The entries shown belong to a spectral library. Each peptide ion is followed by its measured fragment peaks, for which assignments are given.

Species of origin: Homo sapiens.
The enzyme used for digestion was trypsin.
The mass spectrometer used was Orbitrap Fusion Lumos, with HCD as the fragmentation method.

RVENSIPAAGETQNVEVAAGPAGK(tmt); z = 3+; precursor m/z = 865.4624
141.102|7 "internal PA-CO"
169.097|7 "internal PA"
175.119|8
178.321|29
178.341|9
230.113|8 "internal TQ"
230.170|24 "whole tag"
240.133|8 "internal PAA"
242.150|9 "internal VAA"
301.197|18 "y(4)++"
376.276|11 "y(1)"
385.220|6 "b(3)"
426.198|12 "internal PAAGE"
433.297|41 "y(2)"
504.336|19 "y(3)"
586.295|19 "b(5)"
601.387|84 "y(4)"
628.377|20
658.409|100 "y(5)"
671.383|43 "a(6)"
681.367|6 "b(6)-H2O"
699.378|94 "b(6)"
729.445|52 "y(6)"
734.863|6
769.349|14
783.893|7 "b(15)++"
784.395|9 "b(15)++ M+1"
800.483|40 "y(7)"
839.458|10
867.467|19 "b(8)"
868.435|12
899.551|17 "y(8)"
910.511|8 "a(9)"
938.506|26 "b(9)"
995.522|8 "b(10)"
997.453|8
1028.589|18 "y(9)"
1096.563|11
1124.568|18 "b(11)"
1225.617|8 "b(12)"
ID confidence: firm, 99%

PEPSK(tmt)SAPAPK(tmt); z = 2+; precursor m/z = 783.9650
148.833|6
178.331|10
199.107|3 "a(2)"
227.102|4 "b(2)"
230.170|20 "whole tag"
376.276|4 "y(1)"
473.329|45 "y(2)"
542.349|3 "internal PSK(tmt)"
544.369|4 "y(3)"
578.873|4 "y(7)++"
629.379|3 "internal PSK(tmt)S"
641.418|30 "y(4)"
661.909|3 "y(9)-H2O++"
670.420|3
670.919|100 "y(9)++"
671.050|3
672.419|3
700.420|7 "internal PSK(tmt)SA"
705.404|4
712.454|8 "y(5)"
726.435|3 "y(10)-H2O++"
735.440|10 "y(10)++"
740.448|3 "a(5)"
768.444|5 "b(5)"
799.487|9 "y(6)"
827.479|2 "a(6)"
837.454|2
840.528|3
855.479|6 "b(6)"
868.509|7
898.524|5 "a(7)"
926.513|17 "b(7)"
1066.601|4
1094.604|10 "b(9)"
1182.707|3
1183.700|10
1186.693|3
1408.800|7
1409.795|15
1412.799|5
ID confidence: firm, 99%

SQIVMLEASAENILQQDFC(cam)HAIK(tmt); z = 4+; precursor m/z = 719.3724
110.071|22 "imm(H)"
120.081|31 "imm(F)"
159.091|73
178.328|100
181.060|19
216.098|75 "b(2)"
230.170|30 "whole tag"
246.124|27
272.070|72
274.119|36
284.171|22
329.182|39 "b(3)"
376.277|75 "y(1)"
384.087|21
401.113|94
428.252|20 "b(4)"
489.359|39 "y(2)"
500.182|23
560.398|49 "y(3)"
604.297|20
615.816|23 "y(8)-NH3++"
679.347|27 "y(9)-H2O++"
679.842|51 "y(9)-NH3++"
681.349|25
688.353|24 "y(9)++"
697.455|34 "y(4)"
703.372|21
737.894|25
744.897|50 "y(10)++"
801.431|24
804.410|34
857.486|20 "y(5)"
858.473|19
868.552|29
880.956|24
938.466|56
974.525|31
995.010|37
1054.622|19
1119.587|21 "y(7)"
ID confidence: firm, 99%

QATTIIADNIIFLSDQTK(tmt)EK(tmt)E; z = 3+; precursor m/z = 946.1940
155.081|26
172.108|27 "a(2)"
178.319|59
178.340|32
182.092|28 "b(2)-H2O"
183.076|21 "b(2)-NH3"
185.092|24
200.102|38 "b(2)"
230.170|40 "whole tag"
283.141|23 "b(3)-H2O"
298.176|27
301.114|30 "internal ADN"
349.151|54
366.178|36
367.162|84
384.189|42 "b(4)-H2O"
414.199|52 "internal IADN"
479.263|27
480.247|30
497.271|32 "b(5)-H2O"
498.260|24 "b(5)-NH3"
527.282|28
610.866|62 "y(6)++"
711.893|28 "y(8)++"
768.436|37 "y(9)++"
841.969|63 "y(10)++"
898.514|65 "y(11)++"
899.014|87 "y(11)++ M+1"
955.553|28
1012.076|33 "y(13)++"
1069.598|23 "y(14)++"
1070.093|44 "y(14)++ M+1"
1105.104|46 "y(15)++"
1105.610|100 "y(15)++ M+1"
1161.651|34 "y(16)++"
1162.151|88 "y(16)++ M+1"
1218.691|21
1422.780|45 "y(8)"
1535.881|24 "y(9)"
1682.940|21 "y(10)"
ID confidence: firm, 99%

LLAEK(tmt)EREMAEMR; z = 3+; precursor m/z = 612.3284
158.092|12 "y(1)-NH3"
175.119|39 "y(1)"
178.334|16
199.180|41 "a(2)"
227.176|14 "b(2)"
230.170|26 "whole tag"
289.133|11 "y(2)-NH3"
306.160|100 "y(2)"
376.276|8
461.715|16 "y(7)++"
470.247|17
506.239|7 "y(4)"
535.333|8 "b(7)++"
574.634|8 "y(12)+++"
585.849|7
606.660|10
637.281|14 "y(5)"
665.376|13 "b(9)++"
686.893|13
696.350|13 "y(9)-NH3++"
700.891|21 "b(10)++"
751.415|58
760.874|12 "y(10)-NH3++"
765.412|88 "b(11)++"
766.321|16 "y(6)"
774.888|14
796.392|42 "y(11)-NH3++"
803.409|8
804.905|17 "y(11)++"
830.412|10
830.921|23
832.412|7
838.925|23
839.427|65
852.932|19 "y(12)-NH3++"
861.448|11 "y(12)++"
905.393|6 "y(7)-NH3"
1034.436|7 "y(8)-NH3"
1344.687|6
1372.683|7
ID confidence: firm, 99%